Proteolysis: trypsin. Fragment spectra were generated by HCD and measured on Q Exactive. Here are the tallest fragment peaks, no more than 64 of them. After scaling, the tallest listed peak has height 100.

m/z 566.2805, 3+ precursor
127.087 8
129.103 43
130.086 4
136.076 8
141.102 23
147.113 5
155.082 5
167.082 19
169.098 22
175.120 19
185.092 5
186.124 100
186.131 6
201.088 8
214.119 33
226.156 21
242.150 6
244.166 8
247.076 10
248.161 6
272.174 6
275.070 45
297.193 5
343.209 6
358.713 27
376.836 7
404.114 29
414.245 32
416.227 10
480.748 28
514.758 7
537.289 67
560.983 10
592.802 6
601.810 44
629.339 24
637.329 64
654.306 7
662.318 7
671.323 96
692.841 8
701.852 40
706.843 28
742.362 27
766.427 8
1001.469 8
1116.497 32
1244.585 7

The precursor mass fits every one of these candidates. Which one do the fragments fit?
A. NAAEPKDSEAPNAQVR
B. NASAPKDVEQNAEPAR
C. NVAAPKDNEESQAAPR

Answer: C

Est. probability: 99%
Peaks accounted for:
ion	m/z
internal AP-CO	141.102
internal AP	169.098
y1	175.120
a2	186.124
b2	214.119
internal PK	226.156
internal VAA	242.150
y2	272.174
internal APK	297.193
y3	343.209
y4	414.245
y6	629.339
y12-H2O 2+	662.318
y12 2+	671.323
y13 2+	706.843
y14 2+	742.362
y9	1001.469
y10	1116.497
y11	1244.585